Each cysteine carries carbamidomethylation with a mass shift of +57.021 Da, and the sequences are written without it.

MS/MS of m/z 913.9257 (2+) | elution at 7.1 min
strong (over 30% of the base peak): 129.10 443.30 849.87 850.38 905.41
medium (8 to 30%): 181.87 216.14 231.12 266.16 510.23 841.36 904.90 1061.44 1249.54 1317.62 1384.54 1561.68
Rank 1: KHEDGEEEAEETPAKK, probability 90%
Precursor error: +2.1 ppm
Matched intensity: 81%
Backbone bonds with an ion: 4 of 15
Measured neutral mass: 1825.837 Da
Stretches of unproven order: E3-D4, G5-T12, P13-K16
What each peak is: 443.30 is y4 | 1317.62 is y12 | 1561.68 is y14 | 849.87 is y15²⁺ | 266.16 is b2 | 510.23 is b4 | 1384.54 is b12 | 129.10 is y1-H2O | 841.36 is y15-NH3²⁺ | 905.41 is parent-NH3²⁺ | 850.38 is y15²⁺+i

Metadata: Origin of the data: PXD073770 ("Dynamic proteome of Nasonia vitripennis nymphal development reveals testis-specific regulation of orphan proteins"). The sample was obtained from Nasonia vitripennis. Proteolysis was carried out with trypsin. Data acquired on Q Exactive HF.